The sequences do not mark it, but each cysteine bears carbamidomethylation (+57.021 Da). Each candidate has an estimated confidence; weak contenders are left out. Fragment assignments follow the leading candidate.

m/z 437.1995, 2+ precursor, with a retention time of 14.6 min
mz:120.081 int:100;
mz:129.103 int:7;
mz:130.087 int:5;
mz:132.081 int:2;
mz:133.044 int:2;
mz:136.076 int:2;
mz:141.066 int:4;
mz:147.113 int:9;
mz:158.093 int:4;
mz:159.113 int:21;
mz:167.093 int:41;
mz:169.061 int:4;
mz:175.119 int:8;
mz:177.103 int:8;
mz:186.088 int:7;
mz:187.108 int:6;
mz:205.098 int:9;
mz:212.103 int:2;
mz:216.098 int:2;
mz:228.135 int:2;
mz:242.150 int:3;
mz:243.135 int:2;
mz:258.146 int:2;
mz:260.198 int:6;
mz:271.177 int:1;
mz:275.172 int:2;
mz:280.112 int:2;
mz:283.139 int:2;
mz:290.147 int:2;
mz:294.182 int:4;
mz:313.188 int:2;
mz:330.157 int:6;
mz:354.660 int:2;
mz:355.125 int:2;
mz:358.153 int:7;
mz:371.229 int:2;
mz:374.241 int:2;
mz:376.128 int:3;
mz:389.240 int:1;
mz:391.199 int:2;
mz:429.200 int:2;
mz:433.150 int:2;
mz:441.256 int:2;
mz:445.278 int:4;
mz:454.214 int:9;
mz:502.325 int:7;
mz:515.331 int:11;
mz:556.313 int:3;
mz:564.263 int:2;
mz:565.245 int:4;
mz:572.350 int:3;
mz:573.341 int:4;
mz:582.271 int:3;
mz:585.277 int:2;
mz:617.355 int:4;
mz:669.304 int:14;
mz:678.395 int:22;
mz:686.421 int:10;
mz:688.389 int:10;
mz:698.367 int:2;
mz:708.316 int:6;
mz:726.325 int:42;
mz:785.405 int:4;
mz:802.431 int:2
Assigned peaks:
147.113  y1 +K
294.182  y2 +F
454.214  y3 +C
582.271  y4 +Q
669.304  y5 +S
726.325  y6 +G
205.098  b2 +FG
129.103  y1-H2O
130.087  y1-NH3
564.263  y4-H2O
565.245  y4-NH3
708.316  y6-H2O
354.660  y6-H2O^2
177.103  a2
216.098  int. SQ
376.128  int. SQC
433.150  int. GSQC
120.081  imm. F
133.044  imm. C(cam)
Likeliest peptide: FGSQCFK
P(correct): 99%
Calculated monoisotopic mass: 872.3851 Da
Mass error: -0.7 ppm
Bonds covered: 6 of 6
From protein: Ladderlectin (eslec, A0AC58JG59)
Residues: 35-41
Taxon: Danio rerio
Observed mass: 872.384 Da

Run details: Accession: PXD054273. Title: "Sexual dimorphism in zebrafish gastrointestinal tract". The material is from Danio rerio. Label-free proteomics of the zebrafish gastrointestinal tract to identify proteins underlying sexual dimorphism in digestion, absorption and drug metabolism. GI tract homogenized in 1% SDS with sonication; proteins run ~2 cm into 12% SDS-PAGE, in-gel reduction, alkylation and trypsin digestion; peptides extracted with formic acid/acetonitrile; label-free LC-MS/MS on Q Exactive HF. Recorded for this sample: material: gastrointestinal tract. Proteolysis: trypsin. These are HCD spectra acquired on Q Exactive HF.